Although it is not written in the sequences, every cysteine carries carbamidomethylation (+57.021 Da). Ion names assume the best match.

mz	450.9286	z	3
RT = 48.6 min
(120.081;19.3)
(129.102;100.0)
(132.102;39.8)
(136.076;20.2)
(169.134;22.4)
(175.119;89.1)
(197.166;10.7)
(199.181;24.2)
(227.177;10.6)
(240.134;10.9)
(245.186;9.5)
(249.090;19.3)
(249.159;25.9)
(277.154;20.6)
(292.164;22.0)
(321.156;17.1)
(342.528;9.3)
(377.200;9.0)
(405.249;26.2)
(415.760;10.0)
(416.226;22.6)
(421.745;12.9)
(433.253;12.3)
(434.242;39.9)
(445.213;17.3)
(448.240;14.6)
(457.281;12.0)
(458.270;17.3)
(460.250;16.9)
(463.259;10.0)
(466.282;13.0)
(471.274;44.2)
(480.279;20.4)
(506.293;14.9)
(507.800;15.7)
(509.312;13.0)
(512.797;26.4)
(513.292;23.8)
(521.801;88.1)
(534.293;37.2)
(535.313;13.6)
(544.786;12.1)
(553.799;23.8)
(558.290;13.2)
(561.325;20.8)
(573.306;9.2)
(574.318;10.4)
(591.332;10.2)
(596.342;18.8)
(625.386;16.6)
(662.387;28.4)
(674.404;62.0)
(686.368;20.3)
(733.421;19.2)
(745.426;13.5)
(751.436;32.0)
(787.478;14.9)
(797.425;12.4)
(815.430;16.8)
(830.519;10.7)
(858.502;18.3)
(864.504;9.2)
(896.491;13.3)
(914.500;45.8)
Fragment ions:
mz,ion
132.102,y1 +L
245.186,y2 +L
292.164,b2 +KY
405.249,b3 +L
534.293,b4 +E
662.387,b5 +K
858.502,b7 +PV
480.279,b8^2 +T
553.799,b9^2 +M[Oxidation]
227.177,y2-H2O
521.801,y9-NH3^2
471.274,b8-H2O^2
830.519,a7
445.213,int PVTM[Oxidation]
136.076,immonium Y
Possible identities:
#1 KYLEKPVTM[Oxidation]LL	99%
Modified residues: oxidation on M9; Molecular formula: C63H107N13O17S; Precursor mass error: +0.8 ppm; Intensity explained: 29%; Bonds covered: 8 of 10; Protein's organism: Rattus norvegicus

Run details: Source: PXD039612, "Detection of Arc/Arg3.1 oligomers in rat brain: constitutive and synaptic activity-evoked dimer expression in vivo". The sample comes from Rattus norvegicus. Proteins were cut into peptides with trypsin. Mass spectrometer: Orbitrap Exploris 480. Fragmentation method: HCD.